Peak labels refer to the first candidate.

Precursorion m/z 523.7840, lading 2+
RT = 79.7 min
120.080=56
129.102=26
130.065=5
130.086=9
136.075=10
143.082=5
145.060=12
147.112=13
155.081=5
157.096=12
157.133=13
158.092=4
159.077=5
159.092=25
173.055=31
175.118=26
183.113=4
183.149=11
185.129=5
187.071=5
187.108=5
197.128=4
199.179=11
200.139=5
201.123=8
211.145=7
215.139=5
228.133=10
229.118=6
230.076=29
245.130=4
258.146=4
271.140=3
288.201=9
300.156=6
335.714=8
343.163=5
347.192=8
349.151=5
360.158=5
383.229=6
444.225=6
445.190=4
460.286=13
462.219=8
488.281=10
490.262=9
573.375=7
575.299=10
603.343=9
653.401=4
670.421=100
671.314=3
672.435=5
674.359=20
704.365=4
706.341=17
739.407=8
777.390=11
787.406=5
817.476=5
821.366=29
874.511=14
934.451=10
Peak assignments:
120.080	immonium F
145.060	a1
157.133	AI-28 internal
158.092	y1-17
173.055	b1
175.118	y1
183.149	PI-28 internal
185.129	AI internal
197.128	IT-18 internal
211.145	PI internal
215.139	IT internal
230.076	b2
288.201	y2
335.714	y6^2+
349.151	a3
383.229	PITA internal
460.286	y4
573.375	y5
653.401	y6-17
670.421	y6
874.511	y8
Top hit: [+43.0058]-EGFPITAIR (0.65); alternatively [+43.0058]-EGFPITALR (0.35)
Observed mass: 1045.553 Da

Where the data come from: The sample is from Homo sapiens. Experimental condition: run type: fraction series; strain: HEK293; material: cells; dose: 1 mg peptide; fraction: 01. The digest was prepared with trypsin. Tandem mass spectra were obtained by HCD.